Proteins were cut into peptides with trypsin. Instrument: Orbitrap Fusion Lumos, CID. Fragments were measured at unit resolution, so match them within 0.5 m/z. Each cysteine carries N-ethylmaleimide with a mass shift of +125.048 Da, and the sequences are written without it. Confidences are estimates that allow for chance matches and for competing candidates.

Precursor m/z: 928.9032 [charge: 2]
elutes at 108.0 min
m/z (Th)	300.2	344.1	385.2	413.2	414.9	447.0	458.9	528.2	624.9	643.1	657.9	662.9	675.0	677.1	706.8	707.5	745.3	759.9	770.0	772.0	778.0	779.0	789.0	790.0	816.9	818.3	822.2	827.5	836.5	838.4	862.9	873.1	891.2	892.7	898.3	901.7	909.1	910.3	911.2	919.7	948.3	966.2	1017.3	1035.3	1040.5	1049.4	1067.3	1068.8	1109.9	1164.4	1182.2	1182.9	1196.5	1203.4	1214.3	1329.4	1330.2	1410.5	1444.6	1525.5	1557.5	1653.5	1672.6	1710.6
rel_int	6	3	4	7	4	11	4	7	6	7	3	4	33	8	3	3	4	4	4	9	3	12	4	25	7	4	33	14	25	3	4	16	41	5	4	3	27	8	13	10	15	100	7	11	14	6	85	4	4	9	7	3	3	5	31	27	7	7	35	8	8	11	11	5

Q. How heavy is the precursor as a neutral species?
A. From (m/z − 1.00728) × 2 we get 1855.792 Da.

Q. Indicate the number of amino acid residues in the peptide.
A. Length: 16 residues.

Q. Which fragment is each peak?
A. a4 (385.2), b4 (413.2), y4 (447.0), b5 (528.2), b6 (643.1), y5 (675.0), y13++ (779.0), b7 (790.0), y6 (822.2), y14++ (836.5), b8-H2O (873.1), b8 (891.2), y7 (909.1), y7 13C (910.3), parent-H2O++ (919.7), b9 (948.3), y8 (966.2), b10-H2O (1017.3), b10 (1035.3), y9 (1067.3), b11-H2O (1164.4), y10-H2O (1196.5), y10 (1214.3), y11 (1329.4), y11 13C (1330.2), b12 (1410.5), y12 (1444.6), b13 (1525.5), y13 (1557.5), b14 (1653.5), y14 (1672.6), b15 (1710.6)

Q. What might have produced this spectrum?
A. AIDLDDFTGSFCDQGK, probability 99%

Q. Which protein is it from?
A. Acidic mammalian chitinase (Chia, Q91XA9), residues 361 to 376.

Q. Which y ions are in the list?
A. y4, y5, y6, y7, y8, y9, y10, y11, y12, y13 and y14.

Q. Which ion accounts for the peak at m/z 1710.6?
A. m/z 1710.6, ion b15, the first 15 residues (AIDLDDFTGSFCDQG), charge 1+.